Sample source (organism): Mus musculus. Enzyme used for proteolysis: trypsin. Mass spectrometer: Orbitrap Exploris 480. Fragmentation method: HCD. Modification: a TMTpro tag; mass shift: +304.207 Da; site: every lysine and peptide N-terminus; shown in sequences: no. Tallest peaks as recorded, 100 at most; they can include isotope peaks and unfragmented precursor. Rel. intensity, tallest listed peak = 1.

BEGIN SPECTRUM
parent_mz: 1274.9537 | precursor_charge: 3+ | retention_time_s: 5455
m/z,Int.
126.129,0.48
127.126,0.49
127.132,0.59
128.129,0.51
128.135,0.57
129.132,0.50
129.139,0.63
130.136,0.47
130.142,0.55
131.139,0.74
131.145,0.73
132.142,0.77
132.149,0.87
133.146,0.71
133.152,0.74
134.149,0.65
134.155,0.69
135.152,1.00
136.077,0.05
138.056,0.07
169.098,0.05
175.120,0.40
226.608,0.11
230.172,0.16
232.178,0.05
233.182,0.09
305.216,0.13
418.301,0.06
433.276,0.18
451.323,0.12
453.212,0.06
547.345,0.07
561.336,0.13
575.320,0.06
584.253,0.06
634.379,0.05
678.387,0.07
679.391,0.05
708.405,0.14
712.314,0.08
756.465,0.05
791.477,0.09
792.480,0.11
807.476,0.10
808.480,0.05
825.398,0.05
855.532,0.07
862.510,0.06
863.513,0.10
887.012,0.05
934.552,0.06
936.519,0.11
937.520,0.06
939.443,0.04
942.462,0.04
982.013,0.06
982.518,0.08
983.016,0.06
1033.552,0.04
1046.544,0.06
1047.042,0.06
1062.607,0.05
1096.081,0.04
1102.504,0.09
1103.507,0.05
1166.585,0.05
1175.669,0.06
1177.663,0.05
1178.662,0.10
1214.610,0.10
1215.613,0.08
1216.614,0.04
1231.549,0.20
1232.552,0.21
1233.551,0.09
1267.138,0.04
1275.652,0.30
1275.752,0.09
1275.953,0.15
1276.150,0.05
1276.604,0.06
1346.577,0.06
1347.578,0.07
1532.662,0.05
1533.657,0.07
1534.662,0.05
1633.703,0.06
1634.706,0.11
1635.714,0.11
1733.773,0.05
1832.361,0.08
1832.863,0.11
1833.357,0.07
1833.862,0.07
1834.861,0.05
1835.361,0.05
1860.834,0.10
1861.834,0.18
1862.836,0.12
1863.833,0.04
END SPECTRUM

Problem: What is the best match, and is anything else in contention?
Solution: QQFVEYDKNSDGAVTWDEYNIQMYDR
Assignment confidence: 0.99

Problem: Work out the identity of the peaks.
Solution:
175.120 y1
453.212 y3
584.253 y4
712.314 y5
825.398 y6
939.443 y7
1102.504 y8
1231.549 y9
1346.577 y10
1532.662 y11
1633.703 y12
1860.834 y15
433.276 b1
561.336 b2
708.405 b3
807.476 b4
936.519 b5
1214.610 b7
982.013 b11^2
136.077 imm(Y)
305.216 whole tag
126.129 tag reporter
127.126 tag reporter
127.132 tag reporter
128.129 tag reporter
128.135 tag reporter
129.132 tag reporter
129.139 tag reporter
130.136 tag reporter
130.142 tag reporter
131.139 tag reporter
131.145 tag reporter
132.142 tag reporter
132.149 tag reporter
133.146 tag reporter
133.152 tag reporter
134.149 tag reporter
134.155 tag reporter
135.152 tag reporter
808.480 b4 M+1
937.520 b5 M+1
982.518 b11^2 M+1
983.016 b11^2 M+2
1103.507 y8 M+1
1215.613 b7 M+1
1216.614 b7 M+2
1232.552 y9 M+1
1233.551 y9 M+2
1347.578 y10 M+1
1533.657 y11 M+1
1534.662 y11 M+2
1634.706 y12 M+1
1635.714 y12 M+2
1861.834 y15 M+1
1862.836 y15 M+2
1863.833 y15 M+3

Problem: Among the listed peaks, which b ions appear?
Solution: b1, b2, b3, b4, b5, b7 and b11.